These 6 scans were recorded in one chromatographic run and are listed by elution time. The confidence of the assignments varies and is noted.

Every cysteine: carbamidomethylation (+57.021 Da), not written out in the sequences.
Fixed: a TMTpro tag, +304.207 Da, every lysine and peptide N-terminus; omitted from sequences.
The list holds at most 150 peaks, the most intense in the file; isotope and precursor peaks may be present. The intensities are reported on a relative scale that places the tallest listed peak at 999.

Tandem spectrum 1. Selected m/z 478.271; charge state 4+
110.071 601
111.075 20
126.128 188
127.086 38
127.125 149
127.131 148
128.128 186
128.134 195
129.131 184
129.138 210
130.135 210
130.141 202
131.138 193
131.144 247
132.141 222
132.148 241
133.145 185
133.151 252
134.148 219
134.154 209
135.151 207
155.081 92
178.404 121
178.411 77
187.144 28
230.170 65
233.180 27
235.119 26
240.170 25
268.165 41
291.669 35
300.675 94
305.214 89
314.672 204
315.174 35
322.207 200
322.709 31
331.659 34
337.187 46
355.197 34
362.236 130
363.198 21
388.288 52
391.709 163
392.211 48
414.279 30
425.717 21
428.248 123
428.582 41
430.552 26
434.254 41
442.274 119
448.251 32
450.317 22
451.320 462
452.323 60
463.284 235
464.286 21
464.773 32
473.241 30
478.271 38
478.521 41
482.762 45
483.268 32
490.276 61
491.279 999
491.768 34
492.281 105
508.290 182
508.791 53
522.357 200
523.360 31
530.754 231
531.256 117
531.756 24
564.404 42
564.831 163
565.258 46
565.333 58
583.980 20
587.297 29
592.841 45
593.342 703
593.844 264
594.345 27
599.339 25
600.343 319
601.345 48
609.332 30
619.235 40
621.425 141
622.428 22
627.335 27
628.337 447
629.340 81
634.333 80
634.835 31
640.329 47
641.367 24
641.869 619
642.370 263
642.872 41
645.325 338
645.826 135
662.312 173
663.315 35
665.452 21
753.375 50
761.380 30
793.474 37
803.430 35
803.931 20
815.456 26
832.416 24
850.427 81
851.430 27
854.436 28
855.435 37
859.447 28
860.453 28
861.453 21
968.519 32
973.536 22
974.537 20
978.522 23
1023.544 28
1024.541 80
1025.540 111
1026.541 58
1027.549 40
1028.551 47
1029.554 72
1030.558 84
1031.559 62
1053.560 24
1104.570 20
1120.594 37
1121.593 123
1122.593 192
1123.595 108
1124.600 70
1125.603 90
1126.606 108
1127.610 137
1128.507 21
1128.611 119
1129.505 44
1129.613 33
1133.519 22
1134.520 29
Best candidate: GEHPGLSIGDVAK with a sodium ion in place of a proton (+21.982 Da); the site is not settled [highly likely]
Observed mass: 1909.055 Da
Interpreted peaks:
- y1+, 451.32
- y2+, 522.36
- y3+, 621.43
- y5+, 815.46
- y6++, 464.77
- y7++, 508.29
- y8++, 564.83
- y9++, 593.34
- y10++, 641.87
- b1+, 362.24
- b2+, 491.28
- b3+, 628.34
- b3++, 314.67
- b4++, 363.20
- b5++, 391.71
- b6++, 448.25
- b7++, 491.77
- b10++, 645.33
- b7-H2O++, 482.76
- a2+, 463.28
- a3+, 600.34
- precursor++++, 478.27
- int PG-CO, 127.09
- int PG, 155.08
- int HP, 235.12
- int PGL, 268.17
- int PGLS, 355.20
- imm H, 110.07
- intact tag, 305.21
- tag reporter, 126.13
- tag reporter, 127.13
- tag reporter, 127.13
- tag reporter, 128.13
- tag reporter, 128.13
- tag reporter, 129.13
- tag reporter, 129.14
- tag reporter, 130.14
- tag reporter, 130.14
- tag reporter, 131.14
- tag reporter, 131.14
- tag reporter, 132.14
- tag reporter, 132.15
- tag reporter, 133.15
- tag reporter, 133.15
- tag reporter, 134.15
- tag reporter, 134.15
- tag reporter, 135.15
- imm H isotope, 111.08
- b3++ isotope, 315.17
- b5++ isotope, 392.21
- y1+ isotope, 452.32
- a2+ isotope, 464.29
- precursor++++ isotope, 478.52
- b7-H2O++ isotope, 483.27
- b2+ isotope, 492.28
- y7++ isotope, 508.79
- y2+ isotope, 523.36
- y8++ isotope, 565.33
- y9++ isotope, 593.84
- y9++ 2nd isotope, 594.35
- a3+ isotope, 601.35
- y3+ isotope, 622.43
- b3+ isotope, 629.34
- y10++ isotope, 642.37
- y10++ 2nd isotope, 642.87
- b10++ isotope, 645.83

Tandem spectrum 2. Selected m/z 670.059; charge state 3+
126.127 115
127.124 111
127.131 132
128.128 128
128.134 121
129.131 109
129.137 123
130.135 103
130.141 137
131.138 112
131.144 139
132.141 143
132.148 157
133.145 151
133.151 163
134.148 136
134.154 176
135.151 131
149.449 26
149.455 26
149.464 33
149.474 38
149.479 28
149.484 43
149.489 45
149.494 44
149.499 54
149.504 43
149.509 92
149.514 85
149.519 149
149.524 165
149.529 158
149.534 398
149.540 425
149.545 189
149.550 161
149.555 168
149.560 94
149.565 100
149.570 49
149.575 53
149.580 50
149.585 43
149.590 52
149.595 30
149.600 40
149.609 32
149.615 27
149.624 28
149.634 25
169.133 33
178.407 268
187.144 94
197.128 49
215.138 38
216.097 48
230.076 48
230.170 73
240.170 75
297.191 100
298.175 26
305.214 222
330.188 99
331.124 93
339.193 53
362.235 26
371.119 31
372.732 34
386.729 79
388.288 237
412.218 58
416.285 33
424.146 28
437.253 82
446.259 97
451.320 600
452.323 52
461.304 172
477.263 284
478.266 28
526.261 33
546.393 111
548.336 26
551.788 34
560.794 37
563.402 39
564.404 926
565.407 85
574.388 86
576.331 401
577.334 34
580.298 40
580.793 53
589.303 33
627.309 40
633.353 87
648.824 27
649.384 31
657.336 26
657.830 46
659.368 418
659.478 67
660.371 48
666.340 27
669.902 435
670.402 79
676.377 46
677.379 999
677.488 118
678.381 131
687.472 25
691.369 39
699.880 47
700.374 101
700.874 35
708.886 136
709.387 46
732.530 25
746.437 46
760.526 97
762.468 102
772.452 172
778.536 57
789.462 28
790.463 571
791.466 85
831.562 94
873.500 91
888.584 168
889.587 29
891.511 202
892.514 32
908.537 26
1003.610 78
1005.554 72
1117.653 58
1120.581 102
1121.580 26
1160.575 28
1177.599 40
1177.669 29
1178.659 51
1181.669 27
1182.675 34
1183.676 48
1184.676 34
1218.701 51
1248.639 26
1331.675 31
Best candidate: GDVTITNDGAT(-18.01)ILK [more likely than not]
Observed mass: 2007.155 Da
Interpreted peaks:
- y1+, 451.32
- y2+, 564.40
- y3+, 677.49
- y4+, 760.53
- y5+, 831.56
- y5++, 416.29
- y6+, 888.58
- y7+, 1003.61
- y8+, 1117.65
- y9+, 1218.70
- b1+, 362.24
- b2+, 477.26
- b3+, 576.33
- b4+, 677.38
- b5+, 790.46
- b6+, 891.51
- b7+, 1005.55
- b8+, 1120.58
- b9+, 1177.60
- b10+, 1248.64
- b11+, 1331.68
- y2-H2O+, 546.39
- y3-H2O+, 659.48
- b4-H2O+, 659.37
- b5-H2O+, 772.45
- b6-H2O+, 873.50
- b9-NH3+, 1160.58
- a3+, 548.34
- a4+, 649.38
- a5+, 762.47
- int T(-18.01)I-CO, 169.13
- int TI-CO, 187.14
- int T(-18.01)I, 197.13
- int TI, 215.14
- int TN, 216.10
- int ND, 230.08
- int TND, 331.12
- intact tag, 305.21
- tag reporter, 126.13
- tag reporter, 127.12
- tag reporter, 127.13
- tag reporter, 128.13
- tag reporter, 128.13
- tag reporter, 129.13
- tag reporter, 129.14
- tag reporter, 130.14
- tag reporter, 130.14
- tag reporter, 131.14
- tag reporter, 131.14
- tag reporter, 132.14
- tag reporter, 132.15
- tag reporter, 133.15
- tag reporter, 133.15
- tag reporter, 134.15
- tag reporter, 134.15
- tag reporter, 135.15
- y1+ isotope, 452.32
- b2+ isotope, 478.27
- y2+ isotope, 565.41
- b3+ isotope, 577.33
- b4-H2O+ isotope, 660.37
- b4+ isotope, 678.38
- b5+ isotope, 791.47
- y6+ isotope, 889.59
- b6+ isotope, 892.51
- b8+ isotope, 1121.58

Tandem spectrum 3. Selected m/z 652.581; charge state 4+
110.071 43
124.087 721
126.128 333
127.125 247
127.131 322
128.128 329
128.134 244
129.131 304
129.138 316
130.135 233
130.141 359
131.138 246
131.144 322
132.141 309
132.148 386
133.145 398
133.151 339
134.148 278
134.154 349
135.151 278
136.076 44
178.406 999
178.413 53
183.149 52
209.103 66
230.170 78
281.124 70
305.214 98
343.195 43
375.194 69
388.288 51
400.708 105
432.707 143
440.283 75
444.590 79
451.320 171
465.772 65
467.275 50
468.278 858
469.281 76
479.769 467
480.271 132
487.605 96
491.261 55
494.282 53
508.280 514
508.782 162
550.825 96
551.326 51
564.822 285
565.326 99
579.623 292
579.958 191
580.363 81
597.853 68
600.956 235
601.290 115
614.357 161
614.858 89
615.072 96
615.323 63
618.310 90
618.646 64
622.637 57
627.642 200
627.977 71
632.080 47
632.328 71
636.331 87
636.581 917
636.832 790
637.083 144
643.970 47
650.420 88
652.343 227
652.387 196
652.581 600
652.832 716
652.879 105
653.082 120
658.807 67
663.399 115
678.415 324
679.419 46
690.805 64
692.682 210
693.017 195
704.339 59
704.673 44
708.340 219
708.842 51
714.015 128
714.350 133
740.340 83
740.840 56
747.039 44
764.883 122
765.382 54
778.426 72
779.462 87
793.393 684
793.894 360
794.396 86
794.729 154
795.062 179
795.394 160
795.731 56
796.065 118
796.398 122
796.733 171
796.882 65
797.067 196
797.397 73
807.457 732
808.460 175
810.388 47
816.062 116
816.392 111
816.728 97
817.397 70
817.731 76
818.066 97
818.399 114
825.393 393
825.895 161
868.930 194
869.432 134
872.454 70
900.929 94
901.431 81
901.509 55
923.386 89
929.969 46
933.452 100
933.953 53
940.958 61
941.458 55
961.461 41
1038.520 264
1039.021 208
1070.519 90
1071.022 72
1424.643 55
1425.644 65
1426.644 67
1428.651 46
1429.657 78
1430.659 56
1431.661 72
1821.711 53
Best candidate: YPIEHGIITNWDDM(+15.99)EK and a sodium ion in place of a proton (+21.982 Da), position not fixed by the fragments [highly likely]
Observed mass: 2606.295 Da
Interpreted peaks:
- y1+, 451.32
- y2+, 580.36
- y4++, 432.71
- y8++, 690.81
- y12++, 900.93
- y12+++, 600.96
- y13+++, 643.97
- y15++, 1070.52
- y15+++, 714.02
- b1+, 468.28
- b3+, 678.42
- b4+, 807.46
- b8++, 614.36
- b12++, 872.45
- b13++, 940.96
- y3-CH4SO+, 663.40
- y4-CH4SO++, 400.71
- y8-CH4SO++, 658.81
- y12-CH4SO++, 868.93
- y15-CH4SO++, 1038.52
- a1+, 440.28
- a3+, 650.42
- a4+, 779.46
- precursor-CH4SO++++, 636.58
- precursor++++, 652.58
- imm H, 110.07
- imm Y, 136.08
- intact tag, 305.21
- tag reporter, 126.13
- tag reporter, 127.13
- tag reporter, 127.13
- tag reporter, 128.13
- tag reporter, 128.13
- tag reporter, 129.13
- tag reporter, 129.14
- tag reporter, 130.14
- tag reporter, 130.14
- tag reporter, 131.14
- tag reporter, 131.14
- tag reporter, 132.14
- tag reporter, 132.15
- tag reporter, 133.15
- tag reporter, 133.15
- tag reporter, 134.15
- tag reporter, 134.15
- tag reporter, 135.15
- b1+ isotope, 469.28
- y12+++ isotope, 601.29
- b8++ isotope, 614.86
- precursor-CH4SO++++ isotope, 636.83
- precursor-CH4SO++++ 2nd isotope, 637.08
- precursor++++ isotope, 652.83
- precursor++++ 2nd isotope, 653.08
- b3+ isotope, 679.42
- y15+++ isotope, 714.35
- b4+ isotope, 808.46
- y12-CH4SO++ isotope, 869.43
- y12++ isotope, 901.43
- b13++ isotope, 941.46
- y15-CH4SO++ isotope, 1039.02
- y15++ isotope, 1071.02

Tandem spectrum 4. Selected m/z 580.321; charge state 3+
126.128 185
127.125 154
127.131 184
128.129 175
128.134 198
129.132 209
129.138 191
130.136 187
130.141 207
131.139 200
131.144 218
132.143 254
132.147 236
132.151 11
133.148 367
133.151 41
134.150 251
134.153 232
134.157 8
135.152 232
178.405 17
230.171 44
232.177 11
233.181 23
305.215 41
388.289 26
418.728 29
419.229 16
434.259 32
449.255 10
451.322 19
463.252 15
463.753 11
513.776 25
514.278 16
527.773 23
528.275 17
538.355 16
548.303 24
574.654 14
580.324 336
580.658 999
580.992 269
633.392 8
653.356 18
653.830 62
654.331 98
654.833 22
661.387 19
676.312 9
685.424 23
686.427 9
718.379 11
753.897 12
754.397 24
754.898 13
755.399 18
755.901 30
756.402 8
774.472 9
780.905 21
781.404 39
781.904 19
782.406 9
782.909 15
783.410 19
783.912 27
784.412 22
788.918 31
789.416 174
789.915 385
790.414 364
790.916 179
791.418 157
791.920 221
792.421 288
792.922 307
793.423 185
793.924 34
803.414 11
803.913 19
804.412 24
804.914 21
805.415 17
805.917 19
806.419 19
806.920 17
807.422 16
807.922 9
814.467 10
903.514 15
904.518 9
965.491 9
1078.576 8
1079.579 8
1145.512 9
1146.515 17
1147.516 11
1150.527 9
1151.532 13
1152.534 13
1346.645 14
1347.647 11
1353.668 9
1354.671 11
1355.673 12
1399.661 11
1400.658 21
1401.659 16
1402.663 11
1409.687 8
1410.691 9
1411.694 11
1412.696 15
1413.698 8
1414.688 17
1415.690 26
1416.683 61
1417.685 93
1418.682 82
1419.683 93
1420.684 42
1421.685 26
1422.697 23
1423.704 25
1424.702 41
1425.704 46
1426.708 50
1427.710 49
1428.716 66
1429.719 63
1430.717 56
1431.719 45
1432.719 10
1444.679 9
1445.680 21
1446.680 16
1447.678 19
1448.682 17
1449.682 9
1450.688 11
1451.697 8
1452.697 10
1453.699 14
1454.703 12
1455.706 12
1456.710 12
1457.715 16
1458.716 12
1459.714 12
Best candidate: ENILEEFSK + a sodium ion in place of a proton (+21.982 Da) (site open) [about even]
Observed mass: 1737.941 Da
Interpreted peaks:
- y1+, 451.32
- y2+, 538.36
- y3+, 685.42
- y4++, 418.73
- y5+, 965.49
- y6+, 1078.58
- y8++, 653.36
- b1+, 434.26
- b2+, 548.30
- b3+, 661.39
- b4+, 774.47
- b5+, 903.51
- a3+, 633.39
- precursor-NH3+++, 574.65
- precursor+++, 580.32
- intact tag, 305.22
- tag reporter, 126.13
- tag reporter, 127.13
- tag reporter, 127.13
- tag reporter, 128.13
- tag reporter, 128.13
- tag reporter, 129.13
- tag reporter, 129.14
- tag reporter, 130.14
- tag reporter, 130.14
- tag reporter, 131.14
- tag reporter, 131.14
- tag reporter, 132.14
- tag reporter, 132.15
- tag reporter, 132.15
- tag reporter, 133.15
- tag reporter, 133.15
- tag reporter, 134.15
- tag reporter, 134.15
- tag reporter, 134.16
- tag reporter, 135.15
- y4++ isotope, 419.23
- y3+ isotope, 686.43
- b5+ isotope, 904.52
- y6+ isotope, 1079.58

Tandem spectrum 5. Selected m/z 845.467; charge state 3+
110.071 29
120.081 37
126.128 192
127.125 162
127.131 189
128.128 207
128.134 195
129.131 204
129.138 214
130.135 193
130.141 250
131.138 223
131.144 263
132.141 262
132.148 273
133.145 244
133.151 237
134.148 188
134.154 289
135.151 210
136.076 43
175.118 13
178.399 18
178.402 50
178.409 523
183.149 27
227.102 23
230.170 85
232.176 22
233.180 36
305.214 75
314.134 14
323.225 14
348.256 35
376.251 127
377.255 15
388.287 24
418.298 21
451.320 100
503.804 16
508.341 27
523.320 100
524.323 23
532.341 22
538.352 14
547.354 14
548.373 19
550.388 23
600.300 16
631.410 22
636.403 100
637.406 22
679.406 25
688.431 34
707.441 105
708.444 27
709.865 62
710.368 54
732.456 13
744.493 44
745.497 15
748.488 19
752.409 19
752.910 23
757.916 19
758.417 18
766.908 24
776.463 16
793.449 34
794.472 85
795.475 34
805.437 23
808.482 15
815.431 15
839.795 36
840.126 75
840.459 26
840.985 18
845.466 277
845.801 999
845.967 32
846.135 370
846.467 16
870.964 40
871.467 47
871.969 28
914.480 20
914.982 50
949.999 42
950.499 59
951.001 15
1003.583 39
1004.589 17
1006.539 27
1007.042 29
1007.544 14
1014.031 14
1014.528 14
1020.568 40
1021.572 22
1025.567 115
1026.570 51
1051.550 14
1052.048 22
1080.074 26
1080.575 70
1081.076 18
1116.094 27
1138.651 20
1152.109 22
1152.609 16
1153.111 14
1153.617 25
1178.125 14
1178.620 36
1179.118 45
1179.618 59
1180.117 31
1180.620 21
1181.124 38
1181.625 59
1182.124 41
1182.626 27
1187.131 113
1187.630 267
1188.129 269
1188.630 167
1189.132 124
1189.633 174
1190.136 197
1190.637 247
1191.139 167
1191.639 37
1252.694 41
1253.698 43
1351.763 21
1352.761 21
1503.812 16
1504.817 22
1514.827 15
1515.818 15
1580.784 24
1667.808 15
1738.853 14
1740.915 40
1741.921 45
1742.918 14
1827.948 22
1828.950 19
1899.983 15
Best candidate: no reliable match
Observed mass: 2533.379 Da

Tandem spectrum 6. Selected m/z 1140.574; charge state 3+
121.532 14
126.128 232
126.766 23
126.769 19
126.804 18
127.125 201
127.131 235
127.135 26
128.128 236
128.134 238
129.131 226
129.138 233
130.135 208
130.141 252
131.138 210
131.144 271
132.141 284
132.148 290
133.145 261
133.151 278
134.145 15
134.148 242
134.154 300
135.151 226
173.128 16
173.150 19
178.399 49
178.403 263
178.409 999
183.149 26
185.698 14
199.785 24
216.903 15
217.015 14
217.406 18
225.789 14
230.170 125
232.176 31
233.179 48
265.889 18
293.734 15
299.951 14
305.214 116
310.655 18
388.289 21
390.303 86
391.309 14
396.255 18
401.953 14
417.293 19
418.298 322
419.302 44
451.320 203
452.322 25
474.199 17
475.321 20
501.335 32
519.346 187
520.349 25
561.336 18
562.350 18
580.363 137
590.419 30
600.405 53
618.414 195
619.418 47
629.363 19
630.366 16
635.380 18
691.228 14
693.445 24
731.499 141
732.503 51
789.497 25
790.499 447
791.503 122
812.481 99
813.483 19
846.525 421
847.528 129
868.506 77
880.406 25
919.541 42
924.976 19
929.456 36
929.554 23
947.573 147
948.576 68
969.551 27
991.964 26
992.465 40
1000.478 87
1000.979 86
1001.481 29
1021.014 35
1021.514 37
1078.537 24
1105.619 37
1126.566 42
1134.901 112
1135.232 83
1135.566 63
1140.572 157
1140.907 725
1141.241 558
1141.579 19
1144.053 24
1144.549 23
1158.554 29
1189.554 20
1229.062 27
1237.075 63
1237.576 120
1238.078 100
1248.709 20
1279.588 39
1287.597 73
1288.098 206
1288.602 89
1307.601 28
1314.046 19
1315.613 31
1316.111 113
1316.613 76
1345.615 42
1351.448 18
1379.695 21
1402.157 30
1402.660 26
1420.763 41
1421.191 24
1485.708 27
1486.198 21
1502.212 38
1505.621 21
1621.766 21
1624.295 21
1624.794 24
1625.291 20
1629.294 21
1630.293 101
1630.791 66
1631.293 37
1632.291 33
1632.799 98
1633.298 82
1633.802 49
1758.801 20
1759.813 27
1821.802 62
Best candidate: LTVIDTPGFGDQINNENCWEPIEK + a sodium ion in place of a proton (+21.982 Da) (site open) [highly likely]
Source protein: Neuronal-specific septin-3 (SEPTIN3, Q9UH03)
Observed mass: 3418.700 Da
Interpreted peaks:
- y1+, 451.32
- y2+, 580.36
- y3+, 693.45
- y4+, 790.50
- y5+, 919.54
- y6+, 1105.62
- y8+, 1379.70
- y11+, 1758.80
- y13++, 1000.48
- y18++, 1237.08
- y19++, 1287.60
- y23+++, 1001.48
- b1+, 418.30
- b2+, 519.35
- b3+, 618.41
- b4+, 731.50
- b5+, 846.53
- b6+, 947.57
- b9+, 1248.71
- b11+, 1420.76
- y2-H2O+, 562.35
- y13-NH3++, 991.96
- b2-H2O+, 501.34
- b3-H2O+, 600.41
- b6-H2O+, 929.55
- a1+, 390.30
- a3+, 590.42
- precursor-NH3+++, 1134.90
- precursor+++, 1140.57
- int PGFGD, 474.20
- intact tag, 305.21
- tag reporter, 126.13
- tag reporter, 127.13
- tag reporter, 127.13
- tag reporter, 127.14
- tag reporter, 128.13
- tag reporter, 128.13
- tag reporter, 129.13
- tag reporter, 129.14
- tag reporter, 130.14
- tag reporter, 130.14
- tag reporter, 131.14
- tag reporter, 131.14
- tag reporter, 132.14
- tag reporter, 132.15
- tag reporter, 133.15
- tag reporter, 133.15
- tag reporter, 134.15
- tag reporter, 134.15
- tag reporter, 134.15
- tag reporter, 135.15
- a1+ isotope, 391.31
- b1+ isotope, 419.30
- y1+ isotope, 452.32
- b2+ isotope, 520.35
- b3+ isotope, 619.42
- b4+ isotope, 732.50
- y4+ isotope, 791.50
- b5+ isotope, 847.53
- b6+ isotope, 948.58
- y13-NH3++ isotope, 992.47
- y13++ isotope, 1000.98
- precursor-NH3+++ isotope, 1135.23
- precursor-NH3+++ 2nd isotope, 1135.57
- y18++ isotope, 1237.58
- y18++ 2nd isotope, 1238.08
- y19++ isotope, 1288.10
- y19++ 2nd isotope, 1288.60
- y11+ isotope, 1759.81

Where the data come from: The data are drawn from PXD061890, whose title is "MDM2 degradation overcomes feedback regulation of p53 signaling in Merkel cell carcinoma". The biological source of the sample is Homo sapiens. The protease here was trypsin. Precursors were fragmented using HCD; instrument: Orbitrap Fusion Lumos.